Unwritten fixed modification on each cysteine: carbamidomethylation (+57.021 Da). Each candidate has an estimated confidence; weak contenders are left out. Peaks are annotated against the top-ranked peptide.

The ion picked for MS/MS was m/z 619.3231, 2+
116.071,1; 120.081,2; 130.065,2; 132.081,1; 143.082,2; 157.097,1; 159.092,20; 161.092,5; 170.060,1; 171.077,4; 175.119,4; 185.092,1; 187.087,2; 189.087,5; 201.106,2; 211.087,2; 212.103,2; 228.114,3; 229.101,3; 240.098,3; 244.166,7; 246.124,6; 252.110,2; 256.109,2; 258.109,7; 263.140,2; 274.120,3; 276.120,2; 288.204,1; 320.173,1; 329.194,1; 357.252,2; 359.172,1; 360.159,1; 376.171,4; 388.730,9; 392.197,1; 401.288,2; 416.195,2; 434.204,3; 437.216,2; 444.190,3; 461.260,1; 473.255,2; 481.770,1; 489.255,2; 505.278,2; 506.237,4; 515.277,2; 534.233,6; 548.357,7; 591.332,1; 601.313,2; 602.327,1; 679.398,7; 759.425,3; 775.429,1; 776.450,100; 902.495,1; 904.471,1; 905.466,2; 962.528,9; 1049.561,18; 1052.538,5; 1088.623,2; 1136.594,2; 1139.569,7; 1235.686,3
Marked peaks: 175.119 -> y1 +R, 288.204 -> y2 +L, 401.288 -> y3 +L, 548.357 -> y4 +F, 679.398 -> y5 +M, 776.450 -> y6 +P, 388.730 -> y6²⁺, 962.528 -> y7 +W, 481.770 -> y7²⁺, 1049.561 -> y8 +S, 1136.594 -> y9 +S, 189.087 -> b2 +TS, 276.120 -> b3 +S, 759.425 -> y6-NH3, 473.255 -> y7-NH3²⁺, 171.077 -> b2-H2O, 258.109 -> b3-H2O, 444.190 -> b4-H2O, 161.092 -> a2, 201.106 -> int. PM-CO, 229.101 -> int. PM, 246.124 -> int. SW-CO, 256.109 -> int. SW-H2O, 274.120 -> int. SW, 376.171 -> int. PMF, 489.255 -> int. PMFL, 120.081 -> imm(F), 159.092 -> imm(W)
Suggested sequence: TSSWPMFLLR (secure, 99%)
Monoisotopic mass: 1236.6325 Da; Mass error: -0.7 ppm; Matched intensity: 73%; Backbone bonds with an ion: 9 of 9; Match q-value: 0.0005; Source protein: Scm polycomb group protein like 2 (Scml2, B1AVB3); Measured neutral mass: 1236.632 Da; Stretches of unproven order: none

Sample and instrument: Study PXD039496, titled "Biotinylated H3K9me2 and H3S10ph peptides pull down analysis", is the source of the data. Species: Mus musculus. Recorded for this sample: strain: EGFP-SSC cell line; material: spermatogonial stem cell lysate; treatment: H3S10ph peptide bait; time: 48 h differentiation co-culture; extract: biotin-streptavidin peptide pull-down, on-bead digest. The peptides come from proteins digested with trypsin. Acquisition was done on Orbitrap Fusion Lumos. The peak lists were processed by MaxQuant, which moves fragments of known charge to their 1+ m/z.